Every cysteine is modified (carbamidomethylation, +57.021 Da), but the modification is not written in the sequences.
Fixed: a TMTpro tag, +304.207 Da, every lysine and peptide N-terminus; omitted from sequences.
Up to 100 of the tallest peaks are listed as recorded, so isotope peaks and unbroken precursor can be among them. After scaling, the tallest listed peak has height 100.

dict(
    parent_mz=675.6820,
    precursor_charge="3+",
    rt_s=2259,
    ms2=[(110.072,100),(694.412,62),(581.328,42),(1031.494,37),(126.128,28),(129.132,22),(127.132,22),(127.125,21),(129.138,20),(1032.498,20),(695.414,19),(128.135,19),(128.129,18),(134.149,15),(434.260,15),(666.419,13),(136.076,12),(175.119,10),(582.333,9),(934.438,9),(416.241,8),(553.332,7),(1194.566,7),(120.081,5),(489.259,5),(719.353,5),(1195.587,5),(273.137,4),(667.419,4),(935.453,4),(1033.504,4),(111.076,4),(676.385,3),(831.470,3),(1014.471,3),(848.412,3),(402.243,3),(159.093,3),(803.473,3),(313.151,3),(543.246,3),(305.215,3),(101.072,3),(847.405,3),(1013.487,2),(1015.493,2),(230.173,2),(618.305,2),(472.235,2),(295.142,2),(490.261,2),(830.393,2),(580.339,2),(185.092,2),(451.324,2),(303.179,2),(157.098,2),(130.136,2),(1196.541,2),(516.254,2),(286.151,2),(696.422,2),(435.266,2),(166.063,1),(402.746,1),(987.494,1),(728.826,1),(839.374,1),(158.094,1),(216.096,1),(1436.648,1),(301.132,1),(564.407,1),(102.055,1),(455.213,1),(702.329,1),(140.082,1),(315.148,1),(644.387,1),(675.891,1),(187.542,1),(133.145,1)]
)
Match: EFLHYPSQTEWQR
Assignment confidence: 99%
PTMs: only the fixed ones; Formula: C87[13C]7H134N22[15N]2O26; Intensity explained: 93%; Protein: Dedicator of cytokinesis protein 3 (Dock3, Q8CIQ7); Residues: 1274-1286; Neutral mass: 2024.024 Da; Residues the ladder does not order: none
Matched peaks: 110.07: immonium H; 694.41: b3; 581.33: b2; 1031.49: y8; 126.13: reporter; 129.13: reporter; 127.13: reporter; 127.13: reporter; 129.14: reporter; 1032.50: y8 M+1; 695.41: b3 M+1; 128.14: reporter; 128.13: reporter; 134.15: reporter; 434.26: b1; 666.42: a3; 136.08: immonium Y; 175.12: y1; 582.33: b2 M+1; 934.44: y7; 416.24: b4^2; 553.33: a2; 1194.57: y9; 120.08: immonium F; 489.26: y3; 719.35: y5; 273.14: internal HY-CO; 667.42: a3 M+1; 1033.50: y8 M+2; 111.08: immonium H M+1; 831.47: b4; 1014.47: y8-NH3; 159.09: immonium W; 803.47: a4; 313.15: internal PSQ; 543.25: internal PSQTE; 305.22: tag ion; 101.07: immonium Q; 847.41: y6; 1013.49: y8-H2O; 618.31: y4; 472.24: y3-NH3; 295.14: internal PSQ-H2O; 490.26: y3 M+1; 830.39: y6-NH3; 185.09: internal PS; 303.18: y2; 157.10: internal PS-CO; 130.14: reporter; 516.25: y8^2; 286.15: y2-NH3; 696.42: b3 M+2; 435.27: b1 M+1; 158.09: y1-NH3; 301.13: internal HY; 102.06: immonium E; 702.33: y5-NH3; 315.15: internal WQ; 133.15: reporter

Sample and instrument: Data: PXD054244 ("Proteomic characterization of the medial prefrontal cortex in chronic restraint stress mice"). The specimen is from Mus musculus. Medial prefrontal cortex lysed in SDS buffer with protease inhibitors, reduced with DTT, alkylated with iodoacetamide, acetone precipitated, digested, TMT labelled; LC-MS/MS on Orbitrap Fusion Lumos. Sample details: material: medial prefrontal cortex. The digestion used trypsin. Measurements were performed with Orbitrap Fusion Lumos as the instrument.